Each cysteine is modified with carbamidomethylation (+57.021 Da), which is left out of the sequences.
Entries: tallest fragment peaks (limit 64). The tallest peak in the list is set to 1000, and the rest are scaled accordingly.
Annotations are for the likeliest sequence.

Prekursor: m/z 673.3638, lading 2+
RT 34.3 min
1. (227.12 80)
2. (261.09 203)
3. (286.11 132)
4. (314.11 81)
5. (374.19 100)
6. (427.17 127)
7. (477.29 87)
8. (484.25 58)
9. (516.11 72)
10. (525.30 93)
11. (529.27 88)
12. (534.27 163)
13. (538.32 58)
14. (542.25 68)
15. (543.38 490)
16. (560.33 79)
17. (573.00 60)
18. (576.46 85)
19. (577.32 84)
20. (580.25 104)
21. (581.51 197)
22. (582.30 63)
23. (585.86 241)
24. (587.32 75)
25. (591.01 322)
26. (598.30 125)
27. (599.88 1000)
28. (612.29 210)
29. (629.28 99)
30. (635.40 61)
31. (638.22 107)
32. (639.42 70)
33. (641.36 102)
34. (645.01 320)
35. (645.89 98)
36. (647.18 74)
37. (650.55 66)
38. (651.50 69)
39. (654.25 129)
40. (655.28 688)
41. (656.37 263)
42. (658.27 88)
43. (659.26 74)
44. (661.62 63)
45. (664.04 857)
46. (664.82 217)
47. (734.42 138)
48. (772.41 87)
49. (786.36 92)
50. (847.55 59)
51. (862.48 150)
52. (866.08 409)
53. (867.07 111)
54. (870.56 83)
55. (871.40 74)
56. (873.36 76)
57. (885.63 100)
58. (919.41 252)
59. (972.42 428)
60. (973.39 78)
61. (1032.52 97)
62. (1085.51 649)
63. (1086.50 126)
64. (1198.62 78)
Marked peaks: 261.09: y2 +LE; 374.19: y3 +L; 560.33: y5 +SV; 647.18: y6 +S; 734.42: y7 +S; 862.48: y8 +K; 919.41: y9 +G; 1032.52: y10 +L; 581.51: y11^2+ +E; 314.11: b3 +SPE; 427.17: b4 +L; 484.25: b5 +G; 612.29: b6 +K; 786.36: b8 +SS; 873.36: b9 +S; 972.42: b10 +V; 1085.51: b11 +L; 543.38: b11^2+; 1198.62: b12 +L; 599.88: b12^2+; 542.25: y5-H2O; 629.28: y6-H2O; 286.11: a3; 664.04: precursor-H2O^2+; 973.39: b10 M+1; 1086.50: b11 M+1
Suggested sequence: SPELGKSSSVLLE, 99%
Modified residues: none; Formula: C58H100N14O22; Calculated monoisotopic mass: 1344.7137 Da; Error: -0.5 ppm; Share of listed intensity explained: 54%; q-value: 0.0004; Cleavage: one end was not made by the enzyme; Order not fixed by the main ion series: S1-P2

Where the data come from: Conditions of this sample: run type: standard; material: synthetic tryptic peptide pool. The measurements used Orbitrap Fusion ETD as the mass spectrometer and CID for fragmentation. Expect fragment mass errors of up to 0.5 m/z. Sample: chemically synthesised peptides.